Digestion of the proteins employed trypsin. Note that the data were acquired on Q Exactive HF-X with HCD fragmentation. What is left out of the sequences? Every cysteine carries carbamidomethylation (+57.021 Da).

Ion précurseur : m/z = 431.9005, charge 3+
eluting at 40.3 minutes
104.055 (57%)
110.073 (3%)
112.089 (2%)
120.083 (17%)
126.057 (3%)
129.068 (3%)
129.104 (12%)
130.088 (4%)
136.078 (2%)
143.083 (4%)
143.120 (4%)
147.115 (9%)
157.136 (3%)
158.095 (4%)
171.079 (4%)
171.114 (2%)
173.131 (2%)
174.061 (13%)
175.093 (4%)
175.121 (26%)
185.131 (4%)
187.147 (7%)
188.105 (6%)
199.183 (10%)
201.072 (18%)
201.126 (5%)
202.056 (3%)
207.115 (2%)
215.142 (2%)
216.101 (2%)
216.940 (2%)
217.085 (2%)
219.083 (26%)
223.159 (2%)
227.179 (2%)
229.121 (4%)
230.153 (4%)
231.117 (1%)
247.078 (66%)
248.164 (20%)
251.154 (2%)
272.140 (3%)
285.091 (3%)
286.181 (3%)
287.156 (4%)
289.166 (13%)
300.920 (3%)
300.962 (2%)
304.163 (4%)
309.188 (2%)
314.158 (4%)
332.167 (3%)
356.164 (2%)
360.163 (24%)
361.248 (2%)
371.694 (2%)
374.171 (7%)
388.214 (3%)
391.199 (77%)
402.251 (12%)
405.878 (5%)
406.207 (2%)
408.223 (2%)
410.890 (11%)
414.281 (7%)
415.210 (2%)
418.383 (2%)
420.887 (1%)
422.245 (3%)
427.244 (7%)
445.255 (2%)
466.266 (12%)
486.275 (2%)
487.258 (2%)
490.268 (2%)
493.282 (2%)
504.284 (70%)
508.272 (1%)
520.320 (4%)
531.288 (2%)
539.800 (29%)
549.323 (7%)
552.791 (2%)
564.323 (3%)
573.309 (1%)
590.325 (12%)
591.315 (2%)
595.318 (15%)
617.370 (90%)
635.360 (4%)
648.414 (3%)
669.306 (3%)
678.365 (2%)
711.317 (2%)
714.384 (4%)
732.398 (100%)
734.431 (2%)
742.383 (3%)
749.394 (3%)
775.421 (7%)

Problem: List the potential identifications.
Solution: NTFRPEFINR
Posterior probability: 0.99

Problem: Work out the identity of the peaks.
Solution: y1 = 175.121; y2 = 289.166; y3 = 402.251; y4 = 549.323; y5 = 678.365; y6 = 775.421; y6++ = 388.214; y7++ = 466.266; y8++ = 539.800; y9++ = 590.325; b2 = 216.101; y1-NH3 = 158.095; y2-NH3 = 272.140; y8-NH3++ = 531.288; a2 = 188.105; R-NH3 immonium = 112.089; F immonium = 120.083
Probably mixed in: MDLISER [z=2] - b2 = 247.078; y2 = 304.163; b3 = 360.163; y3 = 391.199; y4 = 504.284; y5 = 617.370; y6 = 732.398